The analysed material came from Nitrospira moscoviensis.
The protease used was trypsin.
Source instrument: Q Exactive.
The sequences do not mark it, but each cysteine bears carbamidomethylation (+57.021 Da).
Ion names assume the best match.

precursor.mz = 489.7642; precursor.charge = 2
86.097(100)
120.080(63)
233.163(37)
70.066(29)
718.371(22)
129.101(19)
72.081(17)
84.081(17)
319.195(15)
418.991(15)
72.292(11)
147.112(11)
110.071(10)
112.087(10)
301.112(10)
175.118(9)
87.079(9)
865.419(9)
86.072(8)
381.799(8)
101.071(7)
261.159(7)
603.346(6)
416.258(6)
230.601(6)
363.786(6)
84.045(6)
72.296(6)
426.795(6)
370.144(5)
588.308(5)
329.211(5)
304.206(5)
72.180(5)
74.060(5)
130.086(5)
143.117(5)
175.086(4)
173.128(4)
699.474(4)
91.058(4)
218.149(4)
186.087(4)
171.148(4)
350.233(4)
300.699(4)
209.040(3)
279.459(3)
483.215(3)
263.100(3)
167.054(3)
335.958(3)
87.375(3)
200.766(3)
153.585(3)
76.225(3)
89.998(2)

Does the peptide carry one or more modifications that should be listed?
Nope.

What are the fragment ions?
y1 +K at 147.11 | y2 +A at 218.15 | y3 +T at 319.20 | y6 +GQV at 603.35 | y7 +D at 718.37 | b2 +LF at 261.16 | y1-H2O at 129.10 | y1-NH3 at 130.09 | a2 at 233.16 | internal GQ at 186.09 | internal FD at 263.10 | internal DGQ at 301.11 | imm. V at 72.08 | imm. T at 74.06 | imm. Q-NH3 at 84.05 | imm. K-NH3 at 84.08 | imm. L/I at 86.10 | imm. Q at 101.07 | imm. F at 120.08

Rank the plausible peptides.
LFDGQVTAK
Confidence: 99%